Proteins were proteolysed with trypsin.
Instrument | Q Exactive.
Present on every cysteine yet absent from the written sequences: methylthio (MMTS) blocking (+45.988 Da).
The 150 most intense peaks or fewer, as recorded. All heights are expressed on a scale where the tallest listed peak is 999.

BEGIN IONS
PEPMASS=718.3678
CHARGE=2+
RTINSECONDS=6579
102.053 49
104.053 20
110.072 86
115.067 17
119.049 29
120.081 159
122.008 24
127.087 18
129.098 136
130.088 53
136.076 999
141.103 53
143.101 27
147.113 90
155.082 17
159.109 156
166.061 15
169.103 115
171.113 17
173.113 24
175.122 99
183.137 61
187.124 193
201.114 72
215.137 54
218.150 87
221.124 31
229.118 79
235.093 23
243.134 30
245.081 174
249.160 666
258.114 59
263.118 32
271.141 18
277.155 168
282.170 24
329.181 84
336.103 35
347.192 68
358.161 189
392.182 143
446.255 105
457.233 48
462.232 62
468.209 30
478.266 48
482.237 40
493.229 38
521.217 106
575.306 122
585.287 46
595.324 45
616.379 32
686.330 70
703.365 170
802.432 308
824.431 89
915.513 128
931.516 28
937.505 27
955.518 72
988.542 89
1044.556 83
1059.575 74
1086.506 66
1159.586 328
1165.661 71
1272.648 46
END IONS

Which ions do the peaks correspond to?
immonium Y: 136.08
a2: 249.16
y10: 1159.59
y7: 802.43
LDE internal: 358.16
y6: 703.37
b2: 277.16
b3: 392.18
y8: 915.51
y5: 575.31
y1: 147.11
y2: 218.15
y3-H2O: 329.18
y9: 1044.56
LD internal: 229.12
y6-NH3: 686.33
y3: 347.19
EI-CO internal: 215.14
y1-NH3: 130.09
DEIV internal: 457.23
EI internal: 243.13

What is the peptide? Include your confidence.
#1 YLDEIVQEVEAK (confidence 99%)

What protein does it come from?
Nucleoprotein TPR (TPR, A0A8V0ZIK0), residues 508 to 519.

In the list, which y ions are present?
y1, y2, y3, y5, y6, y7, y8, y9 and y10.

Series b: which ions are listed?
b2 and b3.

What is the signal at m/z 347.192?
The peak at m/z 347.192 belongs to y3, i.e. the last 3 residues (EAK), charge 1+.